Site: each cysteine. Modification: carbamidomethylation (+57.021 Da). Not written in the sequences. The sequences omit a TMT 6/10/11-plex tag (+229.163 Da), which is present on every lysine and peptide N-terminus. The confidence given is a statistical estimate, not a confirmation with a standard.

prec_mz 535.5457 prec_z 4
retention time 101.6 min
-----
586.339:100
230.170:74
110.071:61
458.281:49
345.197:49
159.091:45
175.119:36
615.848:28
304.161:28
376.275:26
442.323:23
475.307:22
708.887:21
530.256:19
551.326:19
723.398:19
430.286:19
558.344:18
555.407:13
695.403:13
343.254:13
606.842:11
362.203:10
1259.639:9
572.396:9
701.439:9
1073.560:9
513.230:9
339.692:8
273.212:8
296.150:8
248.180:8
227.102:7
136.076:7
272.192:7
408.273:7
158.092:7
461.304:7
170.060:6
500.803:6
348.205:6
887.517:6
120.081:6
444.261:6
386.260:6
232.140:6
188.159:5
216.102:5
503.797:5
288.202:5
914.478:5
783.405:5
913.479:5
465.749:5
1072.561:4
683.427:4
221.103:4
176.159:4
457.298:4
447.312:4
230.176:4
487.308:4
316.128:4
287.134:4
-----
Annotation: y1 at 175.119 | y2 at 304.161 | y4 at 530.256 | y5 at 887.517 | y5^2+ at 444.261 | y6^2+ at 500.803 | y7^2+ at 551.326 | y8^2+ at 615.848 | y9^2+ at 708.887 | b1 at 345.197 | b2 at 458.281 | b3 at 586.339 | b4 at 723.398 | b4^2+ at 362.203 | y1-NH3 at 158.092 | y2-NH3 at 287.134 | y4-NH3 at 513.230 | y8-H2O^2+ at 606.842 | a2 at 430.286 | a3 at 558.344 | a4 at 695.403 | int PE at 227.102 | int WE at 316.128 | int TLK at 572.396 | int ETLK at 701.439 | Imm-H at 110.071 | Imm-W at 159.091 | whole tag at 230.170
Peptide call: DIQHWETLKPEER (prob. 99%)
Elemental formula: C90[13C]8H153N23[15N]2O28 | Bond coverage: 11 of 12 | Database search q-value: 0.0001 | Measured neutral mass: 2138.154 Da | Residues the ladder does not order: P10-E11

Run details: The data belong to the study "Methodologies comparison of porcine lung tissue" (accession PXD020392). The biological material was derived from Sus scrofa domesticus. Digestion enzyme: trypsin. Mass spectrometer: Orbitrap Fusion Lumos. Fragmentation method: HCD.